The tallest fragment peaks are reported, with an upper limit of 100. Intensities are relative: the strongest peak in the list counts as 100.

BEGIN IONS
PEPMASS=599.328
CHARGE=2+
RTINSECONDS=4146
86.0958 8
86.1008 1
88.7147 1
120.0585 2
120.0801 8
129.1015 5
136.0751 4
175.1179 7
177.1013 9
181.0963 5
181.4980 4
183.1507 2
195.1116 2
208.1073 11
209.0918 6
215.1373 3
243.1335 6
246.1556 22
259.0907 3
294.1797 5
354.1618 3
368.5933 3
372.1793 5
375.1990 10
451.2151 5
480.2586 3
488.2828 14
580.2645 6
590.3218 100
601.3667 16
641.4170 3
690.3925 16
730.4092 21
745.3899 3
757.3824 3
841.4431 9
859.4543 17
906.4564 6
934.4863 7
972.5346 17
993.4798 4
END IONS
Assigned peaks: 590.3218 = parent-H2O^2; 246.1556 = y2; 730.4092 = y6; 972.5346 = y8; 859.4543 = y7; 601.3667 = y5; 488.2828 = y4; 208.1073 = b2-H2O; 375.1990 = y3; 841.4431 = y7-H2O; 86.0958 = immonium L/I; 934.4863 = b8-H2O; 175.1179 = y1; 209.0918 = b2-NH3; 243.1335 = internal IE; 580.2645 = b5-NH3; 451.2151 = b4-NH3; 372.1793 = internal IEE; 215.1373 = internal IE-CO; 259.0907 = internal EE
Possible identities:
  QPIEEILEAR [very strong]
Mods: none | Matched intensity: 76% | Bonds covered: 8 of 9 | Source protein: Thiol-disulfide oxidoreductase DCC (KIW84_053328, A0A9D4WQ57) | Position in protein: 261-270 | Protein's organism: Pisum sativum | Neutral mass: 1196.641 Da | Order taken from the database: Q1-P2

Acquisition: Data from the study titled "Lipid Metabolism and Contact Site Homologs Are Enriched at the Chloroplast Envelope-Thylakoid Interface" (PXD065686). The sample is from Lathyrus oleraceus. The sample: material: chloroplast membrane fraction; extract: sucrose gradient membrane fraction, in-gel tryptic digest. Proteolysis was carried out with trypsin. Instrument of acquisition: Orbitrap Eclipse.